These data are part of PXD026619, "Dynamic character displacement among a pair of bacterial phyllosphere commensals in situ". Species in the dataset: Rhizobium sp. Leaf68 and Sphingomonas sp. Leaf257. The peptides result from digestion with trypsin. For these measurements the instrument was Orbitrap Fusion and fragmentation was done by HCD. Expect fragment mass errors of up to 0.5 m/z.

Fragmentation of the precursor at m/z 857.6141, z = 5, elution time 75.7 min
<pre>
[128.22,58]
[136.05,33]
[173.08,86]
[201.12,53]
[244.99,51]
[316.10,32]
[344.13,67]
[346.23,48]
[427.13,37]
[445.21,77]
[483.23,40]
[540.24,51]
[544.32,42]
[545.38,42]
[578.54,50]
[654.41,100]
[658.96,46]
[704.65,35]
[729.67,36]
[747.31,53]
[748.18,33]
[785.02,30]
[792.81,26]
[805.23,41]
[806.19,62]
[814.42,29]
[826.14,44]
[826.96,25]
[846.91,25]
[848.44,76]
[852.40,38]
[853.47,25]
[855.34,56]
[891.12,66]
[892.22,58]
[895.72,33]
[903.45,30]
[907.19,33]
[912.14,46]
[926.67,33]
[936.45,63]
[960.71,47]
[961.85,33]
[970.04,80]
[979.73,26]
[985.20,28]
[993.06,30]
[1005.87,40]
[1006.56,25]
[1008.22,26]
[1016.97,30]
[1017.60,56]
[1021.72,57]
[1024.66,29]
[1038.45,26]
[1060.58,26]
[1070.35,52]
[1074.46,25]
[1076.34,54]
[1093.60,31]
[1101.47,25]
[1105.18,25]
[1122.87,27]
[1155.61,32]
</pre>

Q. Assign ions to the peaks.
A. 173.08 a2, 445.21 b4, 201.12 b2, 545.38 y5, 544.32 b5, 1005.87 y19 2+, 136.05 immonium Y, 316.10 b3, 1122.87 y31 3+, 1038.45 b18 2+, 1060.58 y20-H2O 2+ or b10-NH3, 1006.56 b9, 1105.18 y21 2+, 1074.46 b19 2+

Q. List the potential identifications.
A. VTDEVVYLSAM[+15.9949]EEQKHTVAQASAATDADNRFTEDLVSAR (98%)